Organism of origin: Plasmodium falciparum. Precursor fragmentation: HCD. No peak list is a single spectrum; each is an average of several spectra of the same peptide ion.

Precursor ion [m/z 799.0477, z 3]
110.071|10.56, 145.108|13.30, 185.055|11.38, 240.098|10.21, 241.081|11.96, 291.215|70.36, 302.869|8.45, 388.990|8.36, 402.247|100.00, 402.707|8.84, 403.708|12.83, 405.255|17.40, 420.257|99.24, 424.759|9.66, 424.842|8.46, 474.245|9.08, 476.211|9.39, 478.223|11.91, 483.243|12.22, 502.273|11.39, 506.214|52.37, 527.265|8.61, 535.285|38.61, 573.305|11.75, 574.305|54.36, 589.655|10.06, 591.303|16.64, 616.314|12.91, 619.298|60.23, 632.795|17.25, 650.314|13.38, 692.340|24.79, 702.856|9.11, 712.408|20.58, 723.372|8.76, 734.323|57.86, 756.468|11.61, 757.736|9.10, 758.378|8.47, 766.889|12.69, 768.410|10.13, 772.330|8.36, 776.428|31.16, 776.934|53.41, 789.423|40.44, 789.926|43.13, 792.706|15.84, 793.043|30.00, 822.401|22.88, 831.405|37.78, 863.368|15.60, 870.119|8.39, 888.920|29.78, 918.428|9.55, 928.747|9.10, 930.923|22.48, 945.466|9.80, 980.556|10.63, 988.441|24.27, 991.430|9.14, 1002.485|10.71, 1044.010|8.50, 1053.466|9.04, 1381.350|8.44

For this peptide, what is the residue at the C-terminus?
Lysine, i.e. K.

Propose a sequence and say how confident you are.
(+144.10)-SC(+57.02)NLDEQQELVERDDEK(+144.10) (confident)

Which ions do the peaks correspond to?
402.25 -> y2-H2O, 420.26 -> y2, 291.22 -> y1, 619.30 -> b4, 734.32 -> b5, 574.31 -> y8 2+, 506.21 -> b3, 535.29 -> y3, 831.41 -> y12 2+, 793.04 -> p-H2O 3+, 888.92 -> y13 2+, 988.44 -> b15 2+, 822.40 -> y12-H2O 2+, 930.92 -> b14 2+, 591.30 -> a4, 863.37 -> b6, 650.31 -> y4, 145.11 -> tag ion, 403.71 -> y5 2+, 766.89 -> y11 2+, 478.22 -> a3, 1002.49 -> y15 2+, 945.47 -> y14 2+, 918.43 -> y6-NH3, 991.43 -> b7, 702.86 -> y10 2+, 758.38 -> y11-NH3 2+

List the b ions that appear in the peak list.
b3, b4, b5, b6, b7, b14 and b15.

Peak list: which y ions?
y1, y2, y3, y4, y5, y8, y10, y11, y12, y13, y14 and y15.

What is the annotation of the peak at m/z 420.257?
The signal at m/z 420.257 corresponds to y2, namely the last 2 residues (EK), charge 1+.